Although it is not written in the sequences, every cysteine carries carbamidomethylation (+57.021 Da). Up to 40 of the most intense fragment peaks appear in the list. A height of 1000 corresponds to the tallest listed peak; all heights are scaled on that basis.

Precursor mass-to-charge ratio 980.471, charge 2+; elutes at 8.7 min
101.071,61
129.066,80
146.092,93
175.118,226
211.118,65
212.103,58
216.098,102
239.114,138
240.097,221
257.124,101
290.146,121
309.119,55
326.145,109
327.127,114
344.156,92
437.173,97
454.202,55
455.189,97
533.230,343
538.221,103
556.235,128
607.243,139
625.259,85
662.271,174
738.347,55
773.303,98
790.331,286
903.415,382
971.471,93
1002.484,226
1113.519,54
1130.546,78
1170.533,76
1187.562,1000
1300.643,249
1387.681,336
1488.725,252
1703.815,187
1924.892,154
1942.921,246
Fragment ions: a1 at 101.071, y1 at 175.118, int(QS) at 216.098, b2-H2O at 239.114, b2-NH3 at 240.097, b2 at 257.124, y2 at 290.146, b3-H2O at 326.145, b3-NH3 at 327.127, b3 at 344.156, b4-H2O at 454.202, b4-NH3 at 455.189, y5 at 533.230, b5-NH3 at 556.235, y6 at 662.271, y7-NH3 at 773.303, y7 at 790.331, y8 at 903.415, precursor-H2O++ at 971.471, y9 at 1002.484, y10-NH3 at 1113.519, y10 at 1130.546, y11-NH3 at 1170.533, y11 at 1187.562, y12 at 1300.643, y13 at 1387.681, y14 at 1488.725, y16 at 1703.815
Proposed peptide: QQSQTSIGQVIQEGGEDR (firm)
Elemental formula: C78H130N26O33 | Explained intensity: 81% | Bonds covered: 14 of 17 | Stretches of unproven order: G14-E16

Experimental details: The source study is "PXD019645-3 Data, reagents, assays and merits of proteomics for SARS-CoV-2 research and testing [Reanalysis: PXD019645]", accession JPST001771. The study provides deep proteomes of cell line models used in SARS-CoV-2 research (Calu-3, Caco-2, ACE2-transfected A549, Vero E6) and follows proteome changes upon SARS-CoV-2 infection of Vero E6 cells. It also builds spectral libraries for DIA and PRM assays of viral proteins. The sample: material: cells. The proteins were cleaved with trypsin. Spectra from Orbitrap Fusion Lumos.